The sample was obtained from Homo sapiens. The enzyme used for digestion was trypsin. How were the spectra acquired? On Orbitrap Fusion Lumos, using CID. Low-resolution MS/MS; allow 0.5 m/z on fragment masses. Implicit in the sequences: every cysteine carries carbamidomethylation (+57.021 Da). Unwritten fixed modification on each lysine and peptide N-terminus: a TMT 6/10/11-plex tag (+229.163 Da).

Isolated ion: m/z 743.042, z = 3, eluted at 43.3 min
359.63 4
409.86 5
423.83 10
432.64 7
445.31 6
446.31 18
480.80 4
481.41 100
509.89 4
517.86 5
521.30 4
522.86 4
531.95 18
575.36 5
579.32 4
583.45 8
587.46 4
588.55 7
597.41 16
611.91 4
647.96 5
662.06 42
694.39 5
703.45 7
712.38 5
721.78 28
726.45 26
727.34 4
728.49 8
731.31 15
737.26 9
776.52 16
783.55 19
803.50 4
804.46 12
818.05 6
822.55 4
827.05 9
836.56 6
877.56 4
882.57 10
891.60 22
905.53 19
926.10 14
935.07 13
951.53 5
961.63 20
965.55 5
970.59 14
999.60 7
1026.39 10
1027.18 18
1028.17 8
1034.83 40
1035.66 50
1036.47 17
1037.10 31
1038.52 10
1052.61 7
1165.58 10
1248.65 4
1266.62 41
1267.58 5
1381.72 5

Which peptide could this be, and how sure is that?
KMQDTMEENSESALR (confident, 99%)

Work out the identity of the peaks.
423.83 (b3^2), 446.31 (y4), 481.41 (b4^2), 517.86 (y9^2), 531.95 (b5^2), 575.36 (y5), 583.45 (y10^2), 587.46 (b1), 597.41 (b6^2), 662.06 (b7^2), 726.45 (b8^2), 737.26 (precursor-H2O^3), 776.52 (y7), 783.55 (b9^2), 818.05 (b10-H2O^2), 827.05 (b10^2), 882.57 (b11-H2O^2), 891.60 (b11^2), 905.53 (y8), 926.10 (b12-H2O^2), 935.07 (b12^2), 961.63 (b4), 970.59 (b13^2), 1027.18 (b14^2), 1165.58 (y10), 1248.65 (y11-H2O), 1266.62 (y11), 1267.58 (y11 iso1), 1381.72 (y12)

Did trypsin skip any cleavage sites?
The number of missed sites is 1: after K1.

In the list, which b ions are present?
b1, b3, b4, b5, b6, b7, b8, b9, b10, b11, b12, b13 and b14.

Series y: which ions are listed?
y4, y5, y7, y8, y9, y10, y11 and y12.